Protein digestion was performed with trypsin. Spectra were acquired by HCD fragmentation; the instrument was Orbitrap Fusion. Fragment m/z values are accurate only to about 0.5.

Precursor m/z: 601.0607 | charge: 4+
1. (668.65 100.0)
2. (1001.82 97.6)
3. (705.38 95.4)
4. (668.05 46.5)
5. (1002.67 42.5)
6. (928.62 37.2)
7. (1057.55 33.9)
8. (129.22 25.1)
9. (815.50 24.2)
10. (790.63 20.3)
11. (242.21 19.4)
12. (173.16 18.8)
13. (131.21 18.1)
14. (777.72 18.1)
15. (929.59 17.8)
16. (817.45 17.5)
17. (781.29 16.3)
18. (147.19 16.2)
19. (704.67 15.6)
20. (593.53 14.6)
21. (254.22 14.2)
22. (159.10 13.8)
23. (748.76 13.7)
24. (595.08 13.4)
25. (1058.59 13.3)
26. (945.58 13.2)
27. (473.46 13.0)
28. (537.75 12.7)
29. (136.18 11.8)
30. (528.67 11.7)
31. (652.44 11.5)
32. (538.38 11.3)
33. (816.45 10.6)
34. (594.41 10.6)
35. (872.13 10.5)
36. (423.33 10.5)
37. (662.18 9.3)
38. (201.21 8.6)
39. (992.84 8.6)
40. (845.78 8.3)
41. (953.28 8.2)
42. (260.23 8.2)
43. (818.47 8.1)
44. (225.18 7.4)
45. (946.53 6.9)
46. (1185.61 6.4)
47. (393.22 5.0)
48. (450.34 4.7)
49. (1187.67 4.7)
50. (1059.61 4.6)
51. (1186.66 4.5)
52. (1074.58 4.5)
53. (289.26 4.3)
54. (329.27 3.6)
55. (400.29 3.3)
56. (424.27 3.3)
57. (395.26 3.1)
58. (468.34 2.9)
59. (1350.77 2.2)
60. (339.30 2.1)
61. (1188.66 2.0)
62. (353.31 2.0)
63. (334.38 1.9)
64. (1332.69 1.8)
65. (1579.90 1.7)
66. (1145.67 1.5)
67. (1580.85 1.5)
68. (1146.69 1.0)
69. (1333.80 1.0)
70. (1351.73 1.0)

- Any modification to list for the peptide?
  Modifications to report: none.

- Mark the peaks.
  147.19 y1
260.23 y2
423.33 y3
538.38 y4
652.44 y5
815.50 y6
928.62 y7
1057.55 y8
1185.61 y9
593.53 y9 2+
1332.69 y10
781.29 y12 2+
953.28 y15 2+
1001.82 y16 2+
668.05 y16 3+
748.76 y18 3+
777.72 y19 3+
159.10 b2
400.29 b4
129.22 y1-H2O
242.21 y2-H2O
254.22 b3-H2O
136.18 immonium Y
424.27 y3 iso1
816.45 y6 iso1
929.59 y7 iso1
1058.59 y8 iso1
1186.66 y9 iso1
1333.80 y10 iso1

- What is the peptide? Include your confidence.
  ASLQPGMRDIFKELYNDYLK
How sure: near certain, 99%

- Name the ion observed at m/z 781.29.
  The m/z 781.29 peak is y12 2+, meaning the last 12 residues (DIFKELYNDYLK), charge 2+.